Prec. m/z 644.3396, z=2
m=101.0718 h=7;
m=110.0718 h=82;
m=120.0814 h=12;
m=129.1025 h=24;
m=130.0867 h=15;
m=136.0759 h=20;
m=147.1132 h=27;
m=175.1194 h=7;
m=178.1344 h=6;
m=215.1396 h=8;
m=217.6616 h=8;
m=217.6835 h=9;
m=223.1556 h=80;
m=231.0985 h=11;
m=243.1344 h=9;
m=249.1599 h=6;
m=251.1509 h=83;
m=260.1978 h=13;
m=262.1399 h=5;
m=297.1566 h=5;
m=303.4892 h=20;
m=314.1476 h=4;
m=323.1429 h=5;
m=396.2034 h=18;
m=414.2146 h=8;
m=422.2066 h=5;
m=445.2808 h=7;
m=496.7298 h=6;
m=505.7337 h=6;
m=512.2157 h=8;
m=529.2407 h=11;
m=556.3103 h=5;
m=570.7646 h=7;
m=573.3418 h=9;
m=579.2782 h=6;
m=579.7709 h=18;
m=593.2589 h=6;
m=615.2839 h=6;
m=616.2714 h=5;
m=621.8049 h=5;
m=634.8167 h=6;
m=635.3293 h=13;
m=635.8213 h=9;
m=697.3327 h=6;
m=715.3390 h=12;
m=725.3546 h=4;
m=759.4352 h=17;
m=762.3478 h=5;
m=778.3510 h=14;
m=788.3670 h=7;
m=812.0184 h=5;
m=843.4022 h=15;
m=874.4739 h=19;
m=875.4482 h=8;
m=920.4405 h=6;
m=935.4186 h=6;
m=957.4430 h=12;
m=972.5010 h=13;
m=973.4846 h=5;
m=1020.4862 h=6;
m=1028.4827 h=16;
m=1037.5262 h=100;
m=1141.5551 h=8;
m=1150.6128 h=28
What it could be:
1. HLYDSVQNALK: almost certain, 99%
Molecular formula: C57H90N16O18; Calculated mass: 1286.6619 Da; Error: +2.1 ppm; Matched intensity: 73%; Backbone bonds with an ion: 10 of 10; Protein match: Nuclear protein localization protein 4 homolog (Npl4, Q9VBP9); Protein positions: 57-67; Taxon: Drosophila melanogaster; Residues whose order the peaks leave open: none
Assigned peaks: 101.0718 imm. Q | 110.0718 imm. H | 129.1025 y1-H2O+ | 130.0867 y1-NH3+ | 136.0759 imm. Y | 147.1132 y1+ | 223.1556 a2+ | 251.1509 b2+ | 260.1978 y2+ | 314.1476 QNA internal | 396.2034 b3-H2O+ | 414.2146 b3+ | 422.2066 b7++ | 445.2808 y4+ | 505.7337 b9-H2O++ | 529.2407 b4+ | 556.3103 y5-NH3+ | 573.3418 y5+ | 616.2714 b5+ | 635.3293 p-H2O++ | 635.8213 p-NH3++ | 697.3327 b6-H2O+ | 715.3390 b6+ | 759.4352 y7+ | 843.4022 b7+ | 874.4739 y8+ | 957.4430 b8+ | 1028.4827 b9+ | 1037.5262 y9+ | 1141.5551 b10+ | 1150.6128 y10+

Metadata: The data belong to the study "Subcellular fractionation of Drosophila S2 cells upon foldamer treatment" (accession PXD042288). The sample originates from Drosophila melanogaster. Cells were separated with a subcellular protein fractionation kit with an adapted MNase step, then digested by iST with SP3. Peptides were run on nanoLC C18 with a 50-min gradient and DDA on a Q Exactive HF or Orbitrap Exploris 480. Conditions of this sample: material: cultured cells; medium: Schneider's Drosophila medium; time: 48 h. Peptides were generated by digestion with trypsin. The measurements used Q Exactive HF as the mass spectrometer and HCD for fragmentation.